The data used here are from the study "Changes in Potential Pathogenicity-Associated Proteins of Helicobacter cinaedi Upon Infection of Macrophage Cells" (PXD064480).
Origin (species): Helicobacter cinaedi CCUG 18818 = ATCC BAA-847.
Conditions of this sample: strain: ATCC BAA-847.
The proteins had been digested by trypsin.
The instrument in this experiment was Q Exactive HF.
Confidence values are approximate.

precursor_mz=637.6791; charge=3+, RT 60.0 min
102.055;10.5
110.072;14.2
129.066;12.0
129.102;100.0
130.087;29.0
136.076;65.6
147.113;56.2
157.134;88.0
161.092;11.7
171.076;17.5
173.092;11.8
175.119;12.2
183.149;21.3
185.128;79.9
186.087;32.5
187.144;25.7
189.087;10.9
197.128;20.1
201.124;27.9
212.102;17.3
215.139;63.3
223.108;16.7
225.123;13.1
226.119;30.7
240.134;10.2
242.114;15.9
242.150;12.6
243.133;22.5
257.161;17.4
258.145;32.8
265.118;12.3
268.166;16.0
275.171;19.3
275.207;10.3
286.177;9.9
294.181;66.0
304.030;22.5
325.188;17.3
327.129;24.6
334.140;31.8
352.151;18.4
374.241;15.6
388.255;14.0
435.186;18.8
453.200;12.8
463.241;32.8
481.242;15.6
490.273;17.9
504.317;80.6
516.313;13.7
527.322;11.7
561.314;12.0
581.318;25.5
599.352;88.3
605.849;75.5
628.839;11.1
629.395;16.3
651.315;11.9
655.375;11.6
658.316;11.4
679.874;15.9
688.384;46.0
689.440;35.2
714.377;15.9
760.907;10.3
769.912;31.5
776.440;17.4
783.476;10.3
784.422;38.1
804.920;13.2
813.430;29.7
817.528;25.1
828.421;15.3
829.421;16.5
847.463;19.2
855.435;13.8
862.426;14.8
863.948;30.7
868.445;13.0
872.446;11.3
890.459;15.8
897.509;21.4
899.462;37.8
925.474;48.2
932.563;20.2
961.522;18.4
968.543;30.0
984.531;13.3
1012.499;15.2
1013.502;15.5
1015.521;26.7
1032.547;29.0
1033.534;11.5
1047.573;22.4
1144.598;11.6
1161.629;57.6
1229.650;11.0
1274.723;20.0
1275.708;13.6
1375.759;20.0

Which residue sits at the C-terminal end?
It is lysine (K).

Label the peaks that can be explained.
[(129.10, "y1-H2O+"), (130.09, "y1-NH3+"), (136.08, "imm Y"), (147.11, "y1+"), (157.13, "a2+"), (185.13, "b2+"), (268.17, "b3-H2O+"), (286.18, "b3+"), (294.18, "y2+"), (334.14, "int. TSY-H2O"), (352.15, "int. TSY"), (453.20, "int. TSYT"), (504.32, "y4+"), (581.32, "y10++"), (679.87, "y12-NH3++"), (688.38, "y12++"), (689.44, "y6+"), (760.91, "y13-H2O++"), (769.91, "y13++"), (804.92, "y14-NH3++"), (813.43, "y14++"), (817.53, "y7+"), (855.44, "y15-NH3++"), (863.95, "y15++"), (890.46, "y16-H2O++"), (899.46, "y16++"), (932.56, "y8+"), (1047.57, "y9+"), (1144.60, "y10-NH3+"), (1161.63, "y10+"), (1274.72, "y11+"), (1375.76, "y12+")]

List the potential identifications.
IATSYTINDDKGKPIFK (confidence 99%)

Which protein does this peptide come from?
Outer membrane protein (HCBAA847_1133, A0AAI8QH29), residues 184 to 200.